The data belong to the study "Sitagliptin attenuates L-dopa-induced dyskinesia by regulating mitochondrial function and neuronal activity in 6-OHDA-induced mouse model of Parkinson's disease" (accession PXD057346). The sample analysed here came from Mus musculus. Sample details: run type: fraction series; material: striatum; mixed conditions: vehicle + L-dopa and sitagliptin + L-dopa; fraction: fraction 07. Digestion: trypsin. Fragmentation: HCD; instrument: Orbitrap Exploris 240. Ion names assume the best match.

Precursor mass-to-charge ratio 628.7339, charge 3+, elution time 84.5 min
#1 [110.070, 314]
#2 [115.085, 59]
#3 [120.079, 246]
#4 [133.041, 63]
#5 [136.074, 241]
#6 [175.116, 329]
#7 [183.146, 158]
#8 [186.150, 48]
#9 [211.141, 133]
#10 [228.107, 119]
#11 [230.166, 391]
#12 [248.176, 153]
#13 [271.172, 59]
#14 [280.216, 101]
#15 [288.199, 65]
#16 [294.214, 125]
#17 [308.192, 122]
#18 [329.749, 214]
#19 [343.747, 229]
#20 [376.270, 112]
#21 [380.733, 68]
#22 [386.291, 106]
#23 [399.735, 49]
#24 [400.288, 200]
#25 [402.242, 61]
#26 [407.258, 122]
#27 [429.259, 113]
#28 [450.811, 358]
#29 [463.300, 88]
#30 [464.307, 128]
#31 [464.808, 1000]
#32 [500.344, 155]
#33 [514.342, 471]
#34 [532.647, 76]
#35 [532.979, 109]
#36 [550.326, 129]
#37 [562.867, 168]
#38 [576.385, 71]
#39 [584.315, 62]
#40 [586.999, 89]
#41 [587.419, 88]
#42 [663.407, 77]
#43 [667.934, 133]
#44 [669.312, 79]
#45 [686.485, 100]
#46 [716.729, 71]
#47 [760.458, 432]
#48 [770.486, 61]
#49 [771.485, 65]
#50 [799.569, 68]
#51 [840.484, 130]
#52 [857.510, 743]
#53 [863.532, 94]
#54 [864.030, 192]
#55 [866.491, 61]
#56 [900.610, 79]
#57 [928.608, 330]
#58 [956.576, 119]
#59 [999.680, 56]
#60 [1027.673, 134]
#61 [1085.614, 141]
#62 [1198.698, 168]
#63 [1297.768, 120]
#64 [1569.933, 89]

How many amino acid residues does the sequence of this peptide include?
12 amino acid residues.

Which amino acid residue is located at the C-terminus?
Arginine [R].

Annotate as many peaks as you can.
y1 +R at 175.116 | y2 +L at 288.199 | y4 +VY at 550.326 | y5 +I at 663.407 | y6 +P at 760.458 | y6²⁺ at 380.733 | y7 +P at 857.510 | y7²⁺ at 429.259 | y8 +V at 956.576 | y9 +E at 1085.614 | y10 +L at 1198.698 | y11 +V at 1297.768 | b1 +[TMT6plex]-K[TMT6plex] at 587.419 | b1²⁺ at 294.214 | b2 +V at 686.485 | b2²⁺ at 343.747 | b3 +L at 799.569 | b3²⁺ at 400.288 | b4 +E at 928.608 | b4²⁺ at 464.808 | b5 +V at 1027.673 | b5²⁺ at 514.342 | b6²⁺ +P at 562.867 | b8²⁺ +PI at 667.934 | y2-NH3 at 271.172 | y7-NH3 at 840.484 | a4 at 900.610 | a5 at 999.680 | int. PI-CO at 183.146 | int. PI at 211.141 | int. PPI at 308.192 | int. VPPI at 407.258 | immonium Y at 136.074 | tag ion at 230.166

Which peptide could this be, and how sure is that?
[TMT6plex]-K[TMT6plex]VLEVPPIVYLR
Confidence: confident, 99%

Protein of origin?
Cytosolic acyl coenzyme A thioester hydrolase (Acot7, Q91V12), residues 173 to 184.

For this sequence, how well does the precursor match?
Calculation gives m/z 628.7411, hence an error of -11.4 ppm.

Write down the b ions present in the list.
b1, b2, b3, b4, b5, b6 and b8.